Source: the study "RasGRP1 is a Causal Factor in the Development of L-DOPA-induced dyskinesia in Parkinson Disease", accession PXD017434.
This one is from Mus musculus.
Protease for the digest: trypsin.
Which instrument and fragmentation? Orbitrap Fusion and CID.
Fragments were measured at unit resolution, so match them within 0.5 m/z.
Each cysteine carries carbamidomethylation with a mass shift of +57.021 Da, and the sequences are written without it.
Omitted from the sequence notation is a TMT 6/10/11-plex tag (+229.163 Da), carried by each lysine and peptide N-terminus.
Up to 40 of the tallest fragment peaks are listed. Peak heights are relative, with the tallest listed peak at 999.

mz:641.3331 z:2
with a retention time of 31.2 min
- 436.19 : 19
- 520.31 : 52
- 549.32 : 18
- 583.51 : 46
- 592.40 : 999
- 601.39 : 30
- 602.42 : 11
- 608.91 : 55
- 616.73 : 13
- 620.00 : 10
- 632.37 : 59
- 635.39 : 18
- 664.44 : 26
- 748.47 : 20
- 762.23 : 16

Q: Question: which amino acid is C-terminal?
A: Lysine (K)

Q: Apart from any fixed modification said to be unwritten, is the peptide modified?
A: Yes, the peptide bears phosphorylation on S2.

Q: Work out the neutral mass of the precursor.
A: Result 1280.652 Da; calc: (m/z − 1.00728) × 2.

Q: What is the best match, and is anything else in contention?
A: HS[+79.9663]LDGSK - near certain, 99%

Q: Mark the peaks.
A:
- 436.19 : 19 b2-H3PO4+
- 520.31 : 52 y3+
- 549.32 : 18 b3-H3PO4+
- 583.51 : 46 none
- 592.40 : 999 precursor-H3PO4++
- 601.39 : 30 none
- 602.42 : 11 none
- 608.91 : 55 none
- 616.73 : 13 none
- 620.00 : 10 none
- 632.37 : 59 precursor-H2O++
- 635.39 : 18 none
- 664.44 : 26 b4-H3PO4+
- 748.47 : 20 none
- 762.23 : 16 none

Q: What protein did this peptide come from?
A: Capping protein-inhibiting regulator of actin dynamics (Cracd, Q5PR69), residues 1129 to 1135.

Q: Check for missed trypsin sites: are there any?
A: The peptide contains none.

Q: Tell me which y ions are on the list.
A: y3.

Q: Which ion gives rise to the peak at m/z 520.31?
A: What appears at m/z 520.31 is y3+, namely the last 3 residues (GSK), charge 1+.